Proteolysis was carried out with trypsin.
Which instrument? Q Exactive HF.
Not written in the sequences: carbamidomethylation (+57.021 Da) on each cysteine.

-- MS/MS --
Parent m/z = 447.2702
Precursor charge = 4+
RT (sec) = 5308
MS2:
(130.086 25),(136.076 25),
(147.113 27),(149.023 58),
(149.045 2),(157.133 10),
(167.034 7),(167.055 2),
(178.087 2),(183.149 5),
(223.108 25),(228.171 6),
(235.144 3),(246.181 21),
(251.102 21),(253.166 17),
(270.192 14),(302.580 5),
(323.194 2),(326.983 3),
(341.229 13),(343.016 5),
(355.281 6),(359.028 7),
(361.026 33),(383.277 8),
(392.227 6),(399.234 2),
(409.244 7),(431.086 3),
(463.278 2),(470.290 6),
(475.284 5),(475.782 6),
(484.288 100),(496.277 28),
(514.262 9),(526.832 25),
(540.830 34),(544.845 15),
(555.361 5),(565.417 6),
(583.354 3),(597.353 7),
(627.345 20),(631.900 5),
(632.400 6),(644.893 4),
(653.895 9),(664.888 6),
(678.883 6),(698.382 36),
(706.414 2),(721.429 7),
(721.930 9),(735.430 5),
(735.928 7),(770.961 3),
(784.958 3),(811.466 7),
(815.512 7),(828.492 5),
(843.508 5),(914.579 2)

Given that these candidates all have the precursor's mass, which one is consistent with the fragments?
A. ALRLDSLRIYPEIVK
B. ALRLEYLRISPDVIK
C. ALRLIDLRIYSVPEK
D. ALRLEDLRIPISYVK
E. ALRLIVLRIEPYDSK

D - ALRLEDLRIPISYVK.

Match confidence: 0.99
Matched peaks: 484.29 is b8++ | 698.38 is b6 | 540.83 is b9++ | 496.28 is y4 | 147.11 is y1 | 223.11 is internal SY-CO | 130.09 is y1-NH3 | 136.08 is imm(Y) | 251.10 is internal SY | 246.18 is y2 | 544.85 is y9++ | 270.19 is internal LR | 341.23 is b3 | 157.13 is a2 | 514.26 is internal RLED | 383.28 is internal LRL | 409.24 is y3 | 811.47 is b7 | 475.78 is b8-H2O++ isotope | 228.17 is y2-H2O | 475.28 is b8-H2O++ | 555.36 is a5 | 583.35 is b5 | 323.19 is b8+++ | 399.23 is internal RLE | 706.41 is y6